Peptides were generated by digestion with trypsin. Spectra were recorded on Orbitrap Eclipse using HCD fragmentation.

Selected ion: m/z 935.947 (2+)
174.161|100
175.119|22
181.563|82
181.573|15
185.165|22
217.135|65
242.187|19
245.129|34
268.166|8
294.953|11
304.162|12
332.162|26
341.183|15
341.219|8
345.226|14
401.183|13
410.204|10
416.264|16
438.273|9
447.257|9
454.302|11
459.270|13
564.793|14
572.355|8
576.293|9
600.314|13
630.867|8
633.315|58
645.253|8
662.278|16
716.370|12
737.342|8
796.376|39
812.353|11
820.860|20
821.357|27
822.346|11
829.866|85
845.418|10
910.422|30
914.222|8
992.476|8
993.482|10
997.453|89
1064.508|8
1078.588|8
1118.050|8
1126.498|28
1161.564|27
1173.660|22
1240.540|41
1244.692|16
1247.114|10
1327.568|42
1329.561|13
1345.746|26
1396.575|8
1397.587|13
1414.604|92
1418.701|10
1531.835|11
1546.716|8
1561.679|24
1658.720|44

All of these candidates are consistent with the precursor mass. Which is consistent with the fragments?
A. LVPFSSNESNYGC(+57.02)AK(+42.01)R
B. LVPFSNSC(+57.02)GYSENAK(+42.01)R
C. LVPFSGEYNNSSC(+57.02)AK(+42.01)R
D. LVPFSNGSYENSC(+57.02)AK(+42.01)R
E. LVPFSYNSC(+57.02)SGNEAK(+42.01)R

Answer: A

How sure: 0.99
Explained peaks: y1 (175.119), y2 (345.226), y3 (416.264), y4 (576.293), y5 (633.315), y6 (796.376), y7 (910.422), y8 (997.453), y9 (1126.498), y10 (1240.540), y11 (1327.568), y12 (1414.604), y13 (1561.679), y14 (1658.720), y14++ (829.866), y12-NH3 (1397.587), y14-H2O++ (820.860), y14-NH3++ (821.357), a2 (185.165), internal PF-CO (217.135), internal PF (245.129), internal PFS (332.162), internal PFSSNE (662.278)